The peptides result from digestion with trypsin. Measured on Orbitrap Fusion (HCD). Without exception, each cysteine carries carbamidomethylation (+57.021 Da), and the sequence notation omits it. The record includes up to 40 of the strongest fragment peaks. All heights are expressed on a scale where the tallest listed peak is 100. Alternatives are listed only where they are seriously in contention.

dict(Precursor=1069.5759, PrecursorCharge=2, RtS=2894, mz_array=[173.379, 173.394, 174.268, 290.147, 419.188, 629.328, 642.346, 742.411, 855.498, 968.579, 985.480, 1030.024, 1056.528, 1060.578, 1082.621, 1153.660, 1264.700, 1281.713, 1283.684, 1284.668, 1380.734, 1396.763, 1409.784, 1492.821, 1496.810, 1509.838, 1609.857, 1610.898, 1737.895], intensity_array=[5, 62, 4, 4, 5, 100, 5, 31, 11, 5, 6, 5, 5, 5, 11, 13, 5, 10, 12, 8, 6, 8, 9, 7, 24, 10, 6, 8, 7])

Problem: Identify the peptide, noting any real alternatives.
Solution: SLAEQLSQQANLLLPLEDR
Reliability: near certain

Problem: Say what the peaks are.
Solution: y5 (629.33), y6 (742.41), y13 (1496.81), y10 (1153.66), b12 (1283.68), y7 (855.50), y9 (1082.62), y11 (1281.71), b14 (1509.84), y12 (1409.78), b13 (1396.76), b14-NH3 (1492.82), b9 (985.48), y8 (968.58), y3 (419.19), b6 (642.35), y11-NH3 (1264.70), b10 (1056.53), precursor-H2O(2+) (1060.58), y2 (290.15)

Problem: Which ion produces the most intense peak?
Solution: m/z 629.328: y5, the last 5 residues (PLEDR), charge 1+.

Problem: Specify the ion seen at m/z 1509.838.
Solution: The signal at m/z 1509.838 corresponds to b14, namely the first 14 residues (SLAEQLSQQANLLL), charge 1+.

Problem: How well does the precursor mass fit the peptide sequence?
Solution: Referenced to the computed m/z of 1069.5762, the error is -0.3 ppm.